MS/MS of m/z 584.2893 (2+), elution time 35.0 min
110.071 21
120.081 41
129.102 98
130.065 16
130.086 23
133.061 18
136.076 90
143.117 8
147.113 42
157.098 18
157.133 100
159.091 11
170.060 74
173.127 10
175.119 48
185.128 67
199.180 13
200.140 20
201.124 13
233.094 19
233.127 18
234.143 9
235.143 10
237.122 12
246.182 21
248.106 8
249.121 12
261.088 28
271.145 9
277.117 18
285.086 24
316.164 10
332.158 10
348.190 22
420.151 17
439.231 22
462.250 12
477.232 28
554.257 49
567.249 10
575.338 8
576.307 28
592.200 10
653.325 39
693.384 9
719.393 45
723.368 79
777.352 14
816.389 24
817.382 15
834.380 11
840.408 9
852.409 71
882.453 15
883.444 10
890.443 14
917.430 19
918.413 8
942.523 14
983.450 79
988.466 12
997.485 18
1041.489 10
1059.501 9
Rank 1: ALMEFVENSK
Match probability: 99%
Mods: none; Calculated monoisotopic mass: 1166.5642 Da; Matched intensity: 42%; Bonds covered: 8 of 9; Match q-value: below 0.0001; Observed mass: 1166.564 Da; Order not fixed by the main ion series: A1-L2
Peak labels: 147.113 y1; 234.143 y2; 348.190 y3; 477.232 y4; 576.307 y5; 723.368 y6; 852.409 y7; 983.450 y8; 185.128 b2; 316.164 b3; 129.102 y1-H2O; 130.086 y1-NH3; 157.133 a2; 120.081 imm F
Likely co-fragmented peptide: GVDC[Carbamidomethyl]PYAATYVDTYR [z=3] - 157.098 b2; 175.119 y1; 439.231 y3; 554.257 y4; 653.325 y5; 816.389 y6; 917.430 y7

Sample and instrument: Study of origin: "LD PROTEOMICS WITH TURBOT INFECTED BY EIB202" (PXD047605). Taxonomy: Scophthalmus maximus. The sample: material: liver lipid droplets; time: 48 hours post-injection; treatment: PBS injection (control). Digest: trypsin. Fragmentation was carried out by HCD, with Q Exactive HF as the instrument.